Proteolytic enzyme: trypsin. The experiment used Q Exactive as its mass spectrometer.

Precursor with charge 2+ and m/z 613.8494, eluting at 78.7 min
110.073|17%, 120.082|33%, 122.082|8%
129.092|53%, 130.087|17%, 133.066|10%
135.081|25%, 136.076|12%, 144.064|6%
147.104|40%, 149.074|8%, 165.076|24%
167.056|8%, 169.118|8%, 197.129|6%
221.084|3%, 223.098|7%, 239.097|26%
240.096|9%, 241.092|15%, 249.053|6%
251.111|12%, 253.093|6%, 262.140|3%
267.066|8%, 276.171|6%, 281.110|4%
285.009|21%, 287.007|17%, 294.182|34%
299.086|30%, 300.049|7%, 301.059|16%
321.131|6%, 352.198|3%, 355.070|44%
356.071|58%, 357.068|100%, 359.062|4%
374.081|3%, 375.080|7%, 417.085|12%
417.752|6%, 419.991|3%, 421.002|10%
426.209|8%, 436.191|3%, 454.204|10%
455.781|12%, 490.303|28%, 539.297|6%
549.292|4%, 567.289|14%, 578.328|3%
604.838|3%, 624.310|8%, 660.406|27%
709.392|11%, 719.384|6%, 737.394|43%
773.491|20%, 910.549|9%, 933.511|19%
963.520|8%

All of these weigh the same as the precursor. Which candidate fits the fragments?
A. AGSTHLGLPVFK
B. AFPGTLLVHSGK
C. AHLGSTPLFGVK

Answer: A (AGSTHLGLPVFK).

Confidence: secure, 99%
Peak labels:
- 110.07: imm H
- 120.08: imm F
- 130.09: y1-NH3
- 276.17: y2-H2O
- 294.18: y2
- 352.20: internal-THL
- 426.21: a5
- 436.19: b5-H2O
- 454.20: b5
- 455.78: y8^2
- 490.30: y4
- 539.30: a6
- 567.29: b6
- 578.33: y11^2
- 604.84: parent-H2O^2
- 624.31: b7
- 660.41: y6
- 719.38: b8-H2O
- 737.39: b8
- 773.49: y7
- 910.55: y8
- 933.51: b10